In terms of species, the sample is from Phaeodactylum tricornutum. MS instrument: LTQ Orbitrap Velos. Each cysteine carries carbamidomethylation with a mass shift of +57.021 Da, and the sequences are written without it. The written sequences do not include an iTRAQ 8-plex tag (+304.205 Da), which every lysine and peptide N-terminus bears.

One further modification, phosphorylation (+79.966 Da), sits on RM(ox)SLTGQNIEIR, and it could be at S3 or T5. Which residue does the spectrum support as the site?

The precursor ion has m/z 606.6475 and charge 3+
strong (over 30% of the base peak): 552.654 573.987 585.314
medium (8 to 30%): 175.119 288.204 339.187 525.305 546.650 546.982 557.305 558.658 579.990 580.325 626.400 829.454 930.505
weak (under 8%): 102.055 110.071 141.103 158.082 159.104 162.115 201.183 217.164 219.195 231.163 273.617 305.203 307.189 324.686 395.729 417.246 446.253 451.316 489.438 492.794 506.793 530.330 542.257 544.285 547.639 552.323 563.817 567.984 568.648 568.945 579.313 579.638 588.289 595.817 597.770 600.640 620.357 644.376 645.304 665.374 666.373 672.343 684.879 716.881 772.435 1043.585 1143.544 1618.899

The assignment to S3 agrees with y8 at 930.505 and y9 at 1043.585, while the assignment to T5 does not. The peptide is RM(ox)S(ph)LTGQNIEIR, with the modification on S3.

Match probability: 0.99
Assigned peaks:
102.055 imm. E
175.119 y1
231.163 b1^2
288.204 y2
339.187 b3-H3PO4^2
395.729 b4-H3PO4^2
417.246 y3
446.253 b5-H3PO4^2
530.330 y4
573.987 prec-H3PO4^3
585.314 prec-CH4SO^3
595.817 b8-H3PO4^2
600.640 prec-H2O^3
644.376 y5
716.881 b10-H3PO4^2
772.435 y6
829.454 y7
930.505 y8
1043.585 y9